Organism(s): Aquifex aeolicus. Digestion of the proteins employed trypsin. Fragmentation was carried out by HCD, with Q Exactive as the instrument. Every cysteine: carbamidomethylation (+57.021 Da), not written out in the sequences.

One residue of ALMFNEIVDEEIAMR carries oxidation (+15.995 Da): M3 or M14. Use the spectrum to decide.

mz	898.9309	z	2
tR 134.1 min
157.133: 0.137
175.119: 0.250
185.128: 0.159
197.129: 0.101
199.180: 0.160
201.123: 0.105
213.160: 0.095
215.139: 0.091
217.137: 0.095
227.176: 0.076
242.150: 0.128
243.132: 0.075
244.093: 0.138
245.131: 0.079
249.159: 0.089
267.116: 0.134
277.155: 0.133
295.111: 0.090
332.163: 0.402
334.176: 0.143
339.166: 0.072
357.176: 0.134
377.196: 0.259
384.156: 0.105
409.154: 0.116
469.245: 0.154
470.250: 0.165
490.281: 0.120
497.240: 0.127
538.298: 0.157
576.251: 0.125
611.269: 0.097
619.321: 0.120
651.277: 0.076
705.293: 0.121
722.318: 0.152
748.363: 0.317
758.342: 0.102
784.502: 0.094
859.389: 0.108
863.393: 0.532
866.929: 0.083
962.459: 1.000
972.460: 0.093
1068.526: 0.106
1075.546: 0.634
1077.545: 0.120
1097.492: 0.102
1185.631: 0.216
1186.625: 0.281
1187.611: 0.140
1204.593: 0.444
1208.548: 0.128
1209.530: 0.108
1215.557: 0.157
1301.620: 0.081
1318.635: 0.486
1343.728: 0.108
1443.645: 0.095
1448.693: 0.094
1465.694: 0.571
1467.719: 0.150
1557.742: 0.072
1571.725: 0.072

When tested against y8 at 962.459, y9 at 1075.546 and y12 at 1465.694, the placement at M3 holds and the placement at M14 does not. The site is M3, that is, ALM(ox)FNEIVDEEIAMR.

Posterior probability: 99%
Peak identities: 157.133 (a2); 175.119 (y1); 185.128 (b2); 213.160 (int IV); 215.139 (int EI-CO); 243.132 (int EI); 244.093 (int NE); 267.116 (int M(ox)F-CO); 295.111 (int M(ox)F); 332.163 (b3); 339.166 (int NEI-H2O); 357.176 (int NEI); 377.196 (y3); 409.154 (int M(ox)FN); 490.281 (y4); 576.251 (b5-NH3); 619.321 (y5); 705.293 (b6-NH3); 722.318 (b6); 748.363 (y6); 863.393 (y7); 866.929 (precursor-CH4SO²⁺); 962.459 (y8); 1075.546 (y9); 1204.593 (y10); 1318.635 (y11); 1465.694 (y12)